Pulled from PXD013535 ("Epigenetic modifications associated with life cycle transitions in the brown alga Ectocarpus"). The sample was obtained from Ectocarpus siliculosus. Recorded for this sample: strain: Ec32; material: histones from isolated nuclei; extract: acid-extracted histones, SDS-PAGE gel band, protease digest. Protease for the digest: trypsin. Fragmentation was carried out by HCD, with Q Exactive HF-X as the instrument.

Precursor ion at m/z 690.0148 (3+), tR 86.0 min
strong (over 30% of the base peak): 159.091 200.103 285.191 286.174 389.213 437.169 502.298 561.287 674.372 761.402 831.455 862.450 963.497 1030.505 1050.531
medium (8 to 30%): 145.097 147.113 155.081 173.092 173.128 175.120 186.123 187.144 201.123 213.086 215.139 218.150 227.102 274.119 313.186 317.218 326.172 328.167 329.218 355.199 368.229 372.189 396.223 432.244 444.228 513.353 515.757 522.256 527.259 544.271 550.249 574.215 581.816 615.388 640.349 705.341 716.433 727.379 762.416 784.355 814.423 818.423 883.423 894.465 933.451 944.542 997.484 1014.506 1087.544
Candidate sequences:
- AGALMTLSSWSTTSLEDVAK: confident, 99%
Modified residues: none | Calculated mass: 2067.0194 Da | Bond coverage: 13 of 19 | Measured neutral mass: 2067.023 Da | Residues whose order the peaks leave open: A1-A3, T6-W10
Ions assigned:
y1	147.113
Imm-W	159.091
int(TL-CO)	187.144
b3	200.103
y2-NH3	201.123
int(TL)	215.139
y2	218.150
int(SW)	274.119
a4	285.191
b4	313.186
y3	317.218
y4	432.244
b5	444.228
b6-H2O	527.259
y5	561.287
b7-H2O	640.349
y6	674.372
b8-H2O	727.379
y7	761.402
y8	862.450
y9	963.497
y10	1050.531
Probably co-isolated: VTQGC[Carbamidomethyl]FSFLPDLSDDQIK, charge 3, m/z 690.67; its peaks: y6 705.341, y7 818.423, y8 933.451, y9 1030.505